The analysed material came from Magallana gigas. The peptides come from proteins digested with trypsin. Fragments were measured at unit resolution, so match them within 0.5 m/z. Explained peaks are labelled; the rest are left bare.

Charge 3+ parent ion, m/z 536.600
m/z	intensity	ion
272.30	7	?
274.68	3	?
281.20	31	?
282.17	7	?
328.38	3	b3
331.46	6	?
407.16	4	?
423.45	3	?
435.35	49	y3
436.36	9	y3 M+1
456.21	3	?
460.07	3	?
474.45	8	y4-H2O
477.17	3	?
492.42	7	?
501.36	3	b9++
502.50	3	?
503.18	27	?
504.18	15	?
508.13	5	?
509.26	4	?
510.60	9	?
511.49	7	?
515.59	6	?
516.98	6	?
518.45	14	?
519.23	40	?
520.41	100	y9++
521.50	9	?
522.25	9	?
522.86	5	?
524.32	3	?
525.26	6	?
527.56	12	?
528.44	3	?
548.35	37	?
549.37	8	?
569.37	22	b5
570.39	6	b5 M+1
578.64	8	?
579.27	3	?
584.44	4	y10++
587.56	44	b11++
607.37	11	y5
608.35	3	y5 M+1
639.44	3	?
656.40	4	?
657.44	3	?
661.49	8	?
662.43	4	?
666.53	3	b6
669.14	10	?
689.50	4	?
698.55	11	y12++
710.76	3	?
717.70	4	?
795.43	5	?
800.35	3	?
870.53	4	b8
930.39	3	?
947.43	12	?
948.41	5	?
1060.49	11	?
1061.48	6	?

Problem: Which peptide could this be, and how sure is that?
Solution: VLDLQPM[Oxidation]GMDGFLR
Posterior probability: 95%
Close rivals: nothing close

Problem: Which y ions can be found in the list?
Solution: y3, y5, y9, y10 and y12.